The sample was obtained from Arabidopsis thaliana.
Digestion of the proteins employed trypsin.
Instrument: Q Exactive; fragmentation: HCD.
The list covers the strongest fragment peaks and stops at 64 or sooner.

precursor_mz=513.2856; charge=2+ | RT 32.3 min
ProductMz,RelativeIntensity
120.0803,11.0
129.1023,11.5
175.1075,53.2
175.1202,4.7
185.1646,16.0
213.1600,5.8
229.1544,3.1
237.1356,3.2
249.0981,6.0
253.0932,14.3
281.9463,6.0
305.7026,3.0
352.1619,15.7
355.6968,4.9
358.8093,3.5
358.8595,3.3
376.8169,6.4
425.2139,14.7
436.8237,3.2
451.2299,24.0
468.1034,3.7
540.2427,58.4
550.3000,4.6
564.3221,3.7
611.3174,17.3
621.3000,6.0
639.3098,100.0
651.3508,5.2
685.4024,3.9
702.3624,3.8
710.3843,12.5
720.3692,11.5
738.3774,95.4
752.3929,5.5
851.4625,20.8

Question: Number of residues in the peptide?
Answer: It has 10 residues.

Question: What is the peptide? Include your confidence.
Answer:
1. STVHDVVLVG (99%)

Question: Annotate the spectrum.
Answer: [(175.1075, "y2"), (185.1646, "internal-VL-CO"), (213.1600, "internal-VL"), (237.1356, "internal-VH"), (253.0932, "internal-HD"), (352.1619, "internal-VHD"), (425.2139, "b4"), (451.2299, "internal-VHDV"), (540.2427, "b5"), (611.3174, "a6"), (621.3000, "b6-H2O"), (639.3098, "b6"), (710.3843, "a7"), (720.3692, "b7-H2O"), (738.3774, "b7"), (851.4625, "b8")]

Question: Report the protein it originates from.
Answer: Heat shock 70 kDa protein 1 (HSP70-1, P22953), residues 335 to 344; it is shared, with other genes numbering 1.

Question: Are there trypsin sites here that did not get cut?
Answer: There are none.